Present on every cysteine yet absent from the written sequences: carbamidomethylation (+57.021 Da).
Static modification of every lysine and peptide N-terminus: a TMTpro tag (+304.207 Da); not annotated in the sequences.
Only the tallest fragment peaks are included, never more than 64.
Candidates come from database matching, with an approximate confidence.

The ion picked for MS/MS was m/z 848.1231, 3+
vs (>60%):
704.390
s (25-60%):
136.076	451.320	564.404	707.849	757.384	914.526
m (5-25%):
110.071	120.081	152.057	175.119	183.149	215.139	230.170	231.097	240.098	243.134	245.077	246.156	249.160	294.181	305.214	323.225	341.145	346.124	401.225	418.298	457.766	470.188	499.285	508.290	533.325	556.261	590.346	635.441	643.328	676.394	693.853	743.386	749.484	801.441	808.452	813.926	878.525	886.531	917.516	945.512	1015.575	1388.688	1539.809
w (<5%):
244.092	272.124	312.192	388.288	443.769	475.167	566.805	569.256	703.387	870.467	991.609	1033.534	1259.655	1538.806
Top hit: LDGNPITEDEYLENALK (99%)
Modified residues: only the fixed ones
Chemical formula: C100[13C]14H182N22[15N]4O38
Calculated monoisotopic mass: 2541.3459 Da
Bonds covered: 14 of 16
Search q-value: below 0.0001
Protein match: Guanylate-binding protein 4 (GBP4, Q96PP9)
Protein's organism: Homo sapiens
Neutral mass: 2541.347 Da
Matched peaks:
* 451.320 = y1
* 564.404 = y2
* 635.441 = y3
* 749.484 = y4
* 878.525 = y5
* 991.609 = y6
* 418.298 = b1
* 533.325 = b2
* 590.346 = b3
* 704.390 = b4
* 801.441 = b5
* 914.526 = b6
* 1015.575 = b7
* 1388.688 = b10
* 676.394 = a4
* 886.531 = a6
* 215.139 = internal-IT
* 231.097 = internal-TE
* 243.134 = internal-LE
* 244.092 = internal-EN
* 245.077 = internal-ED
* 294.181 = internal-PIT-H2O
* 312.192 = internal-PIT
* 346.124 = internal-TED
* 475.167 = internal-TEDE
* 556.261 = internal-PITED
* 136.076 = immonium Y
* 305.214 = intact tag

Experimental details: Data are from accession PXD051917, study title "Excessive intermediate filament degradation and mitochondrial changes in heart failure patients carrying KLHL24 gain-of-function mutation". The sample was obtained from Homo sapiens. Enzyme used for proteolysis: trypsin. These are HCD spectra acquired on Orbitrap Exploris 480.